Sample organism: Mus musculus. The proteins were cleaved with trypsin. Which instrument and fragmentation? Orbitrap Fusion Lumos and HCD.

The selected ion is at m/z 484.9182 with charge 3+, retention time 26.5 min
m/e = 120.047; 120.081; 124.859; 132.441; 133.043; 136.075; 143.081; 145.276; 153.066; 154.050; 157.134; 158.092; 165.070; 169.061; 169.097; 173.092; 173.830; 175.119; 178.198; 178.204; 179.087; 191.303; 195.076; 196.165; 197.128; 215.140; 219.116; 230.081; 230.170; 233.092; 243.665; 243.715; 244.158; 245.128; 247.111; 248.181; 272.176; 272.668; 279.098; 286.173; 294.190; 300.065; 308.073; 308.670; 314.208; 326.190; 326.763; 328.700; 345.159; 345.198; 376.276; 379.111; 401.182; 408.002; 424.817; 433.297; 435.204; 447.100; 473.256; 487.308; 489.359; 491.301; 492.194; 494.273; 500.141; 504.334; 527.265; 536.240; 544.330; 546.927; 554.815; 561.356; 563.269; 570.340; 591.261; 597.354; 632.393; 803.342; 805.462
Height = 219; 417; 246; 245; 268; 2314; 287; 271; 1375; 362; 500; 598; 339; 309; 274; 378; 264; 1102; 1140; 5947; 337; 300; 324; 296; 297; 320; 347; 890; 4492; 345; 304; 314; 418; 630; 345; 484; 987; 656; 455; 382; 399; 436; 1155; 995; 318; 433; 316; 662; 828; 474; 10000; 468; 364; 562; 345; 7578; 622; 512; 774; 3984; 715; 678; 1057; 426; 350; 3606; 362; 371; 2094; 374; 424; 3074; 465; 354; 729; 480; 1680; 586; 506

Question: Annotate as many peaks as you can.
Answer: 376.276 (y1), 433.297 (y2), 561.356 (y3), 632.393 (y4), 345.159 (b3), 492.194 (b4), 591.261 (b5), 544.330 (y3-NH3), 272.668 (y3-NH3^2), 527.265 (b5-CH4SO), 803.342 (b7-H2O), 157.134 (a2), 563.269 (a5), 379.111 (internal AC(cam)M(ox)), 133.043 (imm C(cam)), 230.170 (whole tag)

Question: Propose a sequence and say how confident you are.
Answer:
1. LAC(cam)M(ox)VETAQGK(tmt) [0.99]

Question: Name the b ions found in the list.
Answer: b3, b4 and b5.

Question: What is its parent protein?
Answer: ATP-dependent RNA helicase DHX29 (Dhx29, Q6PGC1), residues 1239 to 1249.

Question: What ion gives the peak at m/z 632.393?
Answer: m/z: 632.393 | Ion: y4 | Description: the last 4 residues (AQGK), charge 1+

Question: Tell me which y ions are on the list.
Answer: y1, y2, y3 and y4.